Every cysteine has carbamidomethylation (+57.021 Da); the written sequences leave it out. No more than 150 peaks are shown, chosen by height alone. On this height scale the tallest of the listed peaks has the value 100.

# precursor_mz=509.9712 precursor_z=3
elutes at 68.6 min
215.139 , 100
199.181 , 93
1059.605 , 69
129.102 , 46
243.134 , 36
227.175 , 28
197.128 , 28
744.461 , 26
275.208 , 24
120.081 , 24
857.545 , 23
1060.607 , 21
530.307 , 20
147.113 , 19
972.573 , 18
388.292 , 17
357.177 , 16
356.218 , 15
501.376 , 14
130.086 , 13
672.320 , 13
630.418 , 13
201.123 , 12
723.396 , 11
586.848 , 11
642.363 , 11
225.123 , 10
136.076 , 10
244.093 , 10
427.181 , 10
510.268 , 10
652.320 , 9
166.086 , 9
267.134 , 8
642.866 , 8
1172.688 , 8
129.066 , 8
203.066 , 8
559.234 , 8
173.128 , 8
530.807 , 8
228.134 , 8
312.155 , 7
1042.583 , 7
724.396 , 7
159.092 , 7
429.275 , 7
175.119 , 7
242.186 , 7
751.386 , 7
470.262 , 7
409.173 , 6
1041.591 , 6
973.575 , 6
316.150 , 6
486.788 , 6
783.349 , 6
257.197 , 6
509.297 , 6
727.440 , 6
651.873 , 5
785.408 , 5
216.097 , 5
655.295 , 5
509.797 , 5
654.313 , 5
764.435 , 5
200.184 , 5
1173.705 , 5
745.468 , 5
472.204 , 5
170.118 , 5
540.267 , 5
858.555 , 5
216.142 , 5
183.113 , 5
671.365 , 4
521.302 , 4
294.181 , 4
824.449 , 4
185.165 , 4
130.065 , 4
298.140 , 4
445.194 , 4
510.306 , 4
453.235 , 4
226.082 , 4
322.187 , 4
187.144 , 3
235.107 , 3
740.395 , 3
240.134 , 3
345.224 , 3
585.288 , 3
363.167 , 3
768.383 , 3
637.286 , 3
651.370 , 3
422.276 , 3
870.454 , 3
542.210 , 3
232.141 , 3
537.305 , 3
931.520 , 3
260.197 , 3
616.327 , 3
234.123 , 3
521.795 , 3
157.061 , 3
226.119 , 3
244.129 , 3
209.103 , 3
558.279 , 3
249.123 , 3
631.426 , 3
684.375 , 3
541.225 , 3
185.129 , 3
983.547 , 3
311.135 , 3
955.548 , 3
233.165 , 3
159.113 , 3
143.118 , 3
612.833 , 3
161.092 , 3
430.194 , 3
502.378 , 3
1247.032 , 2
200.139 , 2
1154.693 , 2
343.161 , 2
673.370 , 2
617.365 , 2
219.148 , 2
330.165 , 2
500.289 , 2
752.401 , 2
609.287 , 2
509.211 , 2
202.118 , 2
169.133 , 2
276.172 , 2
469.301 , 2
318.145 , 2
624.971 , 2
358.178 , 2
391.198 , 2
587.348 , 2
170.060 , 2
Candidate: LLEISDLNELLKK (prob. 0.99)
Mods: none
Chemical formula: C69H122N16O22
Monoisotopic mass: 1526.8920 Da
Error: -0.1 ppm
Bonds covered: 11 of 12
Protein: Large ribosomal subunit protein bL12m (MRPL12, P52815)
Taxon: Homo sapiens
Order not shown by the fragments: none
Assigned peaks: 147.113 y1+ | 275.208 y2+ | 388.292 y3+ | 501.376 y4+ | 630.418 y5+ | 744.461 y6+ | 857.545 y7+ | 429.275 y7++ | 972.573 y8+ | 486.788 y8++ | 1059.605 y9+ | 530.307 y9++ | 1172.688 y10+ | 586.848 y10++ | 651.370 y11++ | 227.175 b2+ | 356.218 b3+ | 469.301 b4+ | 671.365 b6+ | 129.102 y1-H2O+ | 130.086 y1-NH3+ | 257.197 y2-H2O+ | 727.440 y6-NH3+ | 955.548 y8-NH3+ | 1041.591 y9-H2O+ | 1042.583 y9-NH3+ | 521.302 y9-H2O++ | 521.795 y9-NH3++ | 642.363 y11-H2O++ | 199.181 a2+ | 173.128 int(IS-CO) | 183.113 int(IS-H2O) | 200.139 int(LN-CO) | 201.123 int(IS) | 203.066 int(SD) | 215.139 int(LE-CO) | 216.097 int(NE-CO) | 225.123 int(LE-H2O) | 226.082 int(NE-H2O) | 228.134 int(LN) | 242.186 int(LK) | 243.134 int(LE) | 244.093 int(NE) | 298.140 int(ISD-H2O) | 312.155 int(EIS-H2O) | 316.150 int(ISD) | 330.165 int(EIS) | 343.161 int(DLN) | 357.177 int(LNE) | 430.194 int(SDLN) | 445.194 int(EISD) | 470.262 int(LNEL) | 472.204 int(DLNE) | 200.184 a2+ iso1 | 216.142 int(LE-CO) iso1 | 358.178 int(LNE) iso1 | 502.378 y4+ iso1 | 530.807 y9++ iso1 | 587.348 y10++ iso1 | 631.426 y5+ iso1 | 642.866 y11-H2O++ iso1 | 745.468 y6+ iso1 | 858.555 y7+ iso1 | 973.575 y8+ iso1 | 1060.607 y9+ iso1

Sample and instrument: In terms of species, the sample is from Homo sapiens. Sample details: clinical group: histologically normal; time: fetal; material: gut; extract: basic reversed-phase peptide fractionation; method: basic reversed-phase fractionation, LTQ Orbitrap Elite; fraction: 02. Fragmentation = HCD.